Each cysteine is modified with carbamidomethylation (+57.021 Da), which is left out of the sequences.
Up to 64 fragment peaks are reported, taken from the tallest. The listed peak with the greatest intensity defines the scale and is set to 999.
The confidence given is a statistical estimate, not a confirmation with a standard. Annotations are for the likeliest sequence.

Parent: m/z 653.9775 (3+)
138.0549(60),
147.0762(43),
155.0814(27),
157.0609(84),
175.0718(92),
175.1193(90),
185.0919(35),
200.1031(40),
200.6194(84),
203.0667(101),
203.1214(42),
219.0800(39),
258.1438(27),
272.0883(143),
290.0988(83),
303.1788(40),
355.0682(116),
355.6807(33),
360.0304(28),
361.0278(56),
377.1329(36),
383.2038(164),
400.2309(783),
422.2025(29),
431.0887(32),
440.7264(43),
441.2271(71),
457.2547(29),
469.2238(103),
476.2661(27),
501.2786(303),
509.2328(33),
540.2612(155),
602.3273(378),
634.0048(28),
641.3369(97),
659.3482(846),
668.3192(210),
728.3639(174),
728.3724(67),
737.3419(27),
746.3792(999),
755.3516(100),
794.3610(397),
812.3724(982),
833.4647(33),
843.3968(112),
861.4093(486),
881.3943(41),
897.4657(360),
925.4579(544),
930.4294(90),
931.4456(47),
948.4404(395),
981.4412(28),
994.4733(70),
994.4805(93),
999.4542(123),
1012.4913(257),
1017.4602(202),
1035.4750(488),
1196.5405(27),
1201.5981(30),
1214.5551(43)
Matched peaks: 175.1193 -> y1 +R; 303.1788 -> y3 +GA; 400.2309 -> y4 +P; 200.6194 -> y4 2+; 501.2786 -> y5 +T; 602.3273 -> y6 +T; 659.3482 -> y7 +G; 746.3792 -> y8 +S; 861.4093 -> y9 +D; 948.4404 -> y10 +S; 1035.4750 -> y11 +S; 219.0800 -> b2 +AM(ox); 469.2238 -> b4 +LH; 540.2612 -> b5 +A; 668.3192 -> b6 +Q; 755.3516 -> b7 +S; 812.3724 -> b8 +G; 925.4579 -> b9 +I; 1012.4913 -> b10 +S; 1214.5551 -> b12 +SD; 383.2038 -> y4-NH3; 641.3369 -> y7-H2O; 728.3724 -> y8-H2O; 843.3968 -> y9-H2O; 422.2025 -> y9-H2O 2+; 930.4294 -> y10-H2O; 1017.4602 -> y11-H2O; 509.2328 -> y11-H2O 2+; 155.0814 -> b2-CH4SO; 476.2661 -> b5-CH4SO; 737.3419 -> b7-H2O; 794.3610 -> b8-H2O; 994.4805 -> b10-H2O; 1196.5405 -> b12-H2O; 441.2271 -> a4; 897.4657 -> a9; 147.0762 -> int SS-CO; 157.0609 -> int SS-H2O; 175.0718 -> int SS; 200.1031 -> int AQ; 203.0667 -> int SD; 258.1438 -> int SGI; 272.0883 -> int SSD-H2O; 290.0988 -> int SSD; 377.1329 -> int SSDS
Best match: AM(ox)LHAQSGISSDSGTTPGAR
Certainty: firm
Modified residues: oxidation on M2
Matched intensity: 90%
Cleavages seen: 16 of 19

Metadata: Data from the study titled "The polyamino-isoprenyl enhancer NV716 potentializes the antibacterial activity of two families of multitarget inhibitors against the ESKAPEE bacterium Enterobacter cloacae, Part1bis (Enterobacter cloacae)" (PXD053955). The material is from Enterobacter cloacae. Sample details: strain: ATCC 23355; material: cell lysate; extract: streptavidin enrichment of click-labelled proteins. Proteolytic enzyme: trypsin. Mass spectrometer: Q Exactive Plus. Fragment peaks have been charge-reduced to 1+ wherever their charge could be determined.